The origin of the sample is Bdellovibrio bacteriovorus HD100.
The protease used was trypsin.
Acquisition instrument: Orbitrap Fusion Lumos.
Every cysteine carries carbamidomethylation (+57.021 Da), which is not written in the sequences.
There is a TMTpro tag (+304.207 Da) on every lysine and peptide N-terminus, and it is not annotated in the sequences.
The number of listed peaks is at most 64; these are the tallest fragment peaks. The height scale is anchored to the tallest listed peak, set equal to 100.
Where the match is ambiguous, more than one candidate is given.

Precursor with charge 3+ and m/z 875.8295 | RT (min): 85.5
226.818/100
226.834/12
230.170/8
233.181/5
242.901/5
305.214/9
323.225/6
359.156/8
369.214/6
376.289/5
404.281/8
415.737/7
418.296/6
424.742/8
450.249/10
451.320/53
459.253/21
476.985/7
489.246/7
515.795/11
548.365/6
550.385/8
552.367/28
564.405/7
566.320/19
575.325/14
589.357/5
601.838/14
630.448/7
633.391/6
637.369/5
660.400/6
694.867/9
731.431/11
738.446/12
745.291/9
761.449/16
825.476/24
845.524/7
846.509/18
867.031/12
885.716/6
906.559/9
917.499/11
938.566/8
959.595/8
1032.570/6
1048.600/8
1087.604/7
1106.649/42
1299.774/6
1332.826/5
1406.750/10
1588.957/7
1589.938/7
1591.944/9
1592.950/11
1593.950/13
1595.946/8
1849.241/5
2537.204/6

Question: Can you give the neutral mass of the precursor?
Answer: The calculation (m/z − 1.00728) × 3 returns 2624.467 Da.

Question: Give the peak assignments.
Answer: intact tag 305.214, int TAAD 359.156, int PALS 369.214, a1 376.289, b1 404.281, y1 451.320, a3 548.365, y2 552.367, b4 633.391, y3 738.446, b5 761.449, y4 825.476, b7-H2O 917.499, y5 938.566, b8 1048.600, y7 1106.649, b12 1406.750

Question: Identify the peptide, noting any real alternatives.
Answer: VTAGQSSLTAADIPALSWTK 0.99

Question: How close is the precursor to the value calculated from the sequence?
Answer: By calculation the m/z is 875.8296, which means an error of -0.1 ppm.

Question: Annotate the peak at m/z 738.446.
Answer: The peak at m/z 738.446 is the ion y3, which here means the last 3 residues (WTK), charge 1+.

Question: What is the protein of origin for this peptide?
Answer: Phage related tail fibre protein (Bd2565, Q6MK48), residues 408 to 427.

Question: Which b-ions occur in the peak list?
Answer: b1, b4, b5, b8 and b12.